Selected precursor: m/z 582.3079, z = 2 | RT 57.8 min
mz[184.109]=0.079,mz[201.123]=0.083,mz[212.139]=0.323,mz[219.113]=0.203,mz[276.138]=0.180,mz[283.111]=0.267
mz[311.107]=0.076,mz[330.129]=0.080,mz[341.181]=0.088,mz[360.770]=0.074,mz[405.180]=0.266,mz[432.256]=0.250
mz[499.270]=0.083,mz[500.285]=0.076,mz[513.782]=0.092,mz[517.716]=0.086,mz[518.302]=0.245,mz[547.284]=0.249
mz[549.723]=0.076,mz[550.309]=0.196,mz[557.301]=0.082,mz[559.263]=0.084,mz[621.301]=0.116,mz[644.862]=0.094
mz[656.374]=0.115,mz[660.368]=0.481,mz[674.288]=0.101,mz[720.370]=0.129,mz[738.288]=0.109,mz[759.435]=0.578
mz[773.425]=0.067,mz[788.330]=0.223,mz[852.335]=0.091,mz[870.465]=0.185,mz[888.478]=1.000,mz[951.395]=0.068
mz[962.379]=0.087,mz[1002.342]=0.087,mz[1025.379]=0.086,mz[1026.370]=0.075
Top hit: M[Oxidation]KEVIDTVGR 99%
Modifications: oxidation on M1
Elemental formula: C48H86N14O17S
Calculated monoisotopic mass: 1162.6016 Da
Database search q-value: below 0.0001
Protein: Small ribosomal subunit protein uS9 (rpsI, Q8KBK5)
Residues: 1-10
Protein's organism: Chlorobaculum tepidum
Neutral mass: 1162.601 Da
Interpreted peaks: 432.26 y4 | 547.28 y5 | 660.37 y6 | 759.44 y7 | 888.48 y8 | 276.14 b2 | 405.18 b3 | 870.47 y8-H2O | 212.14 b2-CH4SO | 341.18 b3-CH4SO | 550.31 precursor-CH4SO 2+ | 201.12 int. TV

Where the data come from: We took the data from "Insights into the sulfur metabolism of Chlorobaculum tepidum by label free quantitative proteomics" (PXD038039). Material from Chlorobaculum tepidum TLS was analysed. Recorded for this sample: material: whole cell lysate; time: 40 hours post incubation. Enzymatic digestion was performed using trypsin. Fragmented using HCD.